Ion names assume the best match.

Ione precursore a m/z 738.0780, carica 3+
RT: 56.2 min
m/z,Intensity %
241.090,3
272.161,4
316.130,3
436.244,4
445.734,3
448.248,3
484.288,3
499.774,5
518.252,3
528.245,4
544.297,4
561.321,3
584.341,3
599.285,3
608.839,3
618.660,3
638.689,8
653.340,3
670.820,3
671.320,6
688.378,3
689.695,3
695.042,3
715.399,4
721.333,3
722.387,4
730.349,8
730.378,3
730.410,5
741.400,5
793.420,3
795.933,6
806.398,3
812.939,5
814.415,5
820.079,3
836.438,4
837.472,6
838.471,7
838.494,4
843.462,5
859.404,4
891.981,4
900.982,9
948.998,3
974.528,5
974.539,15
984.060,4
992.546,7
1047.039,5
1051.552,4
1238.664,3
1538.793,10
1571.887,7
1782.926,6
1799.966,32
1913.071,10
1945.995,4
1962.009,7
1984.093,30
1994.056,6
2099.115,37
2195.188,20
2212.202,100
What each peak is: a3 = 272.161, y4 = 448.248, y5-NH3 = 544.297, y5 = 561.321, b12++ = 688.378, y7 = 837.472, y14++ = 843.462, y15-NH3++ = 891.981, y8 = 974.528, y17++ = 992.546, b11 = 1238.664, b13 = 1538.793, y13 = 1571.887, y15-NH3 = 1782.926, y15 = 1799.966, y16 = 1913.071, y17 = 1984.093, y18 = 2099.115, precursor = 2212.202
Proposed peptides:
#1 IDAINNLKDLQHYLLEATK	very high
Modified residues: none | Formula: C99H162N26O31 | Share of listed intensity explained: 56% | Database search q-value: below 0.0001 | Order taken from the database: L7-Q11, E16-K19

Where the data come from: The sample under study is from Chryseobacterium nematophagum. Overnight culture supernatants were filtered and proteins precipitated with TCA, then digested with trypsin by FASP. Peptides were run by nanoLC on a C18 Aurora column coupled to a timsTOF HT in DDA-PASEF mode. Protein digestion was performed with trypsin. Tandem mass spectra were obtained on timsTOF HT.